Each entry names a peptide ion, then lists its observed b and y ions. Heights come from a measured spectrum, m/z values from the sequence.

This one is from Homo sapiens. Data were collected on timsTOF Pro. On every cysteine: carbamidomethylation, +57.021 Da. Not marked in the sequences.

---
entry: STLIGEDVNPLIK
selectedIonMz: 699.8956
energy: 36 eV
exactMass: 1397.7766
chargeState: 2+
ms2:
  415.255: 305  # b4
  470.334: 278  # y4
  584.377: 1000  # y5
  683.445: 332  # y6
  798.472: 220  # y7
  927.515: 269  # y8
  929.457: 377  # b9
  984.536: 749  # y9
  1097.620: 336  # y10
  1210.704: 292  # y11

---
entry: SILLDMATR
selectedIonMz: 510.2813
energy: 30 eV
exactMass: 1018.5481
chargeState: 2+
ms2:
  314.207: 100  # b3
  347.204: 970  # y3
  478.244: 670  # y4
  593.271: 720  # y5
  673.359: 1000  # b6
  706.355: 800  # y6
  819.439: 840  # y7

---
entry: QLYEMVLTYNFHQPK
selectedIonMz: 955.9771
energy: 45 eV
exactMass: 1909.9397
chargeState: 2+
ms2:
  372.224: 458  # y3
  405.213: 566  # b3
  509.283: 313  # y4
  534.256: 367  # b4
  656.352: 398  # y5
  665.296: 380  # b5
  764.365: 482  # b6
  770.394: 518  # y6
  877.449: 850  # b7
  933.458: 301  # y7
  978.496: 349  # b8
  1034.505: 614  # y8
  1147.589: 72  # y9
  1246.658: 331  # y10
  1255.603: 211  # b10
  1377.698: 422  # y11
  1506.741: 205  # y12
  1539.730: 1000  # b12
  1667.789: 199  # b13

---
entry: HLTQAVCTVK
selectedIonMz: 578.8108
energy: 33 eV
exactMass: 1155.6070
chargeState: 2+
ms2:
  480.257: 373  # b4
  551.294: 386  # b5
  650.362: 373  # b6
  677.365: 431  # y6
  805.424: 582  # y7
  810.393: 359  # b7
  906.471: 333  # y8
  911.440: 1000  # b8
  1019.555: 229  # y9

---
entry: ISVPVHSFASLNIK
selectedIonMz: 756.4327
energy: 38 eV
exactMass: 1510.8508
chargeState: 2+
ms2:
  201.123: 863  # b2
  260.197: 994  # y2
  374.240: 699  # y3
  397.245: 65  # b4
  487.324: 301  # y4
  496.313: 301  # b5
  574.356: 203  # y5
  633.372: 392  # b6
  720.404: 876  # b7
  792.461: 451  # y7
  879.493: 1000  # y8
  1016.552: 588  # y9
  1115.621: 294  # y10
  1138.625: 726  # b11
  1212.674: 229  # y11
  1252.668: 444  # b12

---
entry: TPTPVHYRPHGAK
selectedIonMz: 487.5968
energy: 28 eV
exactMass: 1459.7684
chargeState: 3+
ms2:
  275.171: 398  # y3
  300.155: 342  # b3
  412.230: 260  # y4
  483.257: 1000  # y8++
  532.791: 500  # y9++
  581.317: 895  # y10++
  631.841: 378  # y11++
  665.384: 289  # y6
  680.368: 480  # y12++
  796.399: 49  # b7
  828.448: 419  # y7
  965.506: 386  # y8
  1161.628: 622  # y10